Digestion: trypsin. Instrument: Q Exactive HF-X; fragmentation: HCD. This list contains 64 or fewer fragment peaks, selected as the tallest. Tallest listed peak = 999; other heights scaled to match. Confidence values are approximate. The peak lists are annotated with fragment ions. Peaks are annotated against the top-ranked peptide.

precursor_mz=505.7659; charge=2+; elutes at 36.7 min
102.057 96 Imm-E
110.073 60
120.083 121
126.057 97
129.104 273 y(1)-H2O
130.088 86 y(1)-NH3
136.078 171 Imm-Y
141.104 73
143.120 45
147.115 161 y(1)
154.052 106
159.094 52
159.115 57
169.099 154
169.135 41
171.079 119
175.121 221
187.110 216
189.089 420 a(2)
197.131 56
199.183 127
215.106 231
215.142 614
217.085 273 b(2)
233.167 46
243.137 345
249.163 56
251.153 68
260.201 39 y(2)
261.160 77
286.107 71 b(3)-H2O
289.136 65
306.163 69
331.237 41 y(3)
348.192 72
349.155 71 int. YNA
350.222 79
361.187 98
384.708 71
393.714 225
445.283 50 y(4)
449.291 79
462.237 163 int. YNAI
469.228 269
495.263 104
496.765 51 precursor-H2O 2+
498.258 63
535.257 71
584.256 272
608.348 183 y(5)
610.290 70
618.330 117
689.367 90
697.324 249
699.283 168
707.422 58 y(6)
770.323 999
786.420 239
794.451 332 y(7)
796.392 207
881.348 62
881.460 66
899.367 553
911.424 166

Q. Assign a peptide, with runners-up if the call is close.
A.
- SESVYNAIK, probability 99%

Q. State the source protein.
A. Aldehyde-alcohol dehydrogenase (adhE, A0AB35G039, Leuconostoc gelidum), residues 94 to 102.

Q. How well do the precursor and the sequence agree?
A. The calculated m/z equals 505.7613; accordingly, the error equals +9.1 ppm.

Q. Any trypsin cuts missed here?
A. No, none.